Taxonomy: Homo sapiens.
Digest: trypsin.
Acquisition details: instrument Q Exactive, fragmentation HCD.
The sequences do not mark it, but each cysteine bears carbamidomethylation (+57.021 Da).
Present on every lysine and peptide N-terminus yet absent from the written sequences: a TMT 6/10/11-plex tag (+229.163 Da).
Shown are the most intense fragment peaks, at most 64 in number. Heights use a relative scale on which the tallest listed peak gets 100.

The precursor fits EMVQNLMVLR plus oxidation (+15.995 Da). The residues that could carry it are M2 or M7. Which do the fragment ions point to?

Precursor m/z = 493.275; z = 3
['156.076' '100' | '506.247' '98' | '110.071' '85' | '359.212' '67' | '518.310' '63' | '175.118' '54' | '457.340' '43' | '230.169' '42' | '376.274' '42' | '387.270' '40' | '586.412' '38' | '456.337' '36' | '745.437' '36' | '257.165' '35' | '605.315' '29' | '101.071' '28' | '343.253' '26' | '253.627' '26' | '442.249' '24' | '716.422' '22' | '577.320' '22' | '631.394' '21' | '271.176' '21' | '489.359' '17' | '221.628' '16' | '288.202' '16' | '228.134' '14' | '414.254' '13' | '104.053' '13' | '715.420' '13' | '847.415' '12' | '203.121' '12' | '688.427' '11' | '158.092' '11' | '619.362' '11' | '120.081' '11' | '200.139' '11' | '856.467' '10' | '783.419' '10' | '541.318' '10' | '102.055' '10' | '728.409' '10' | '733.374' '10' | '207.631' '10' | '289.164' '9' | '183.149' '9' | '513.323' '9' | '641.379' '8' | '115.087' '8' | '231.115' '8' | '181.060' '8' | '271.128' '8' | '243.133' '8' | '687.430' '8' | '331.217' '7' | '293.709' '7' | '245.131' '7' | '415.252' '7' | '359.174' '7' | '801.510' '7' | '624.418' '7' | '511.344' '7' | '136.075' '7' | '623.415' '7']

Take b2 at 506.247, y4 at 518.310 and y6 at 745.437: this evidence fits M2 and not M7. The site is M2: EM(ox)VQNLMVLR.

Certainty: very strong
Peak identities: 506.247 = b2 | 359.212 = b1 | 518.310 = y4 | 175.118 = y1 | 230.169 = cleaved tag | 387.270 = y3 | 745.437 = y6 | 605.315 = b3 | 101.071 = Imm-Q | 442.249 = b2-CH4SO | 577.320 = a3 | 631.394 = y5 | 271.176 = y2-NH3 | 288.202 = y2 | 104.053 = Imm-M | 847.415 = b5 | 158.092 = y1-NH3 | 856.467 = y7-NH3 | 783.419 = b5-CH4SO | 541.318 = b3-CH4SO | 102.055 = Imm-E | 728.409 = y6-NH3 | 733.374 = b4 | 331.217 = a1 | 359.174 = int. NLM